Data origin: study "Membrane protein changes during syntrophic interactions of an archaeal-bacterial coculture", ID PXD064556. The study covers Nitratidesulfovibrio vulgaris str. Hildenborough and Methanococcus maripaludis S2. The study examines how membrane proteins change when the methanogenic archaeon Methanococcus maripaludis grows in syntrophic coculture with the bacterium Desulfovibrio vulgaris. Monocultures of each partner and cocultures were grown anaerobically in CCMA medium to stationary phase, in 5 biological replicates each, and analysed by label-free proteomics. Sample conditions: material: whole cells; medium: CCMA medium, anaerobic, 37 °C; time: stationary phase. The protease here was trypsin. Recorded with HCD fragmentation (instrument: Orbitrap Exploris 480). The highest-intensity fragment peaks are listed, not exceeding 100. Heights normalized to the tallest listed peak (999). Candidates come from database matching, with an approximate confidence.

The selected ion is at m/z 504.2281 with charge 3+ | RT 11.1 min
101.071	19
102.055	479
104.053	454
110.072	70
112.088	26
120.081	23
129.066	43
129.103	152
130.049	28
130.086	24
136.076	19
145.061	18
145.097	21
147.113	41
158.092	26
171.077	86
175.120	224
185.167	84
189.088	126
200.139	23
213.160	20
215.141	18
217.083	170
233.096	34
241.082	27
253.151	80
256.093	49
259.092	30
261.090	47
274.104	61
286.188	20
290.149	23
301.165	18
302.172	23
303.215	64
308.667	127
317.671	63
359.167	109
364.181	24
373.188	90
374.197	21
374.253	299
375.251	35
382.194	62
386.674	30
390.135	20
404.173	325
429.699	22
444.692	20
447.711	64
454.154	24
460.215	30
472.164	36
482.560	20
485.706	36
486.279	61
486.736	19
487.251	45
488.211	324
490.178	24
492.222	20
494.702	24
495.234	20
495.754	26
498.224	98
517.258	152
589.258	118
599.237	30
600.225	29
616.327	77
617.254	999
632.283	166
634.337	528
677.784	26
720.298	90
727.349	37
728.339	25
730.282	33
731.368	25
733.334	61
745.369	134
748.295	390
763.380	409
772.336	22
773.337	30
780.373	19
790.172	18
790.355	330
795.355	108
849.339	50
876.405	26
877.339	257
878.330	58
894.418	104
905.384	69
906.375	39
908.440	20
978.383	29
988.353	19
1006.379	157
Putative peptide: RSDEEMEEMAKR 99%
Molecular formula: C58H99N19O24S2; Calculated mass: 1509.6552 Da; Intensity explained: 67%; Backbone bonds with an ion: 10 of 11
Identified fragments:
102.055: immonium E
104.053: immonium M
112.088: immonium R-NH3
158.092: y1-NH3+
175.120: y1+
200.139: internal AK
233.096: internal EM-CO
241.082: internal EE-H2O
253.151: y4++
259.092: internal EE
261.090: internal EM
286.188: y2-NH3+
303.215: y2+
308.667: y5-H2O++
317.671: y5++
359.167: b3+
373.188: y6-H2O++
374.253: y3+
382.194: y6++
390.135: internal EEM
447.711: y7++
460.215: a4+
488.211: b4+
498.224: prec-H2O+++
589.258: a5+
599.237: b5-H2O+
600.225: b5-NH3+
616.327: y5-H2O+
617.254: b5+
634.337: y5+
677.784: y11++
720.298: a6+
730.282: b6-H2O+
745.369: y6-H2O+
748.295: b6+
763.380: y6+
849.339: a7+
876.405: y7-H2O+
877.339: b7+
894.418: y7+
978.383: a8+
1006.379: b8+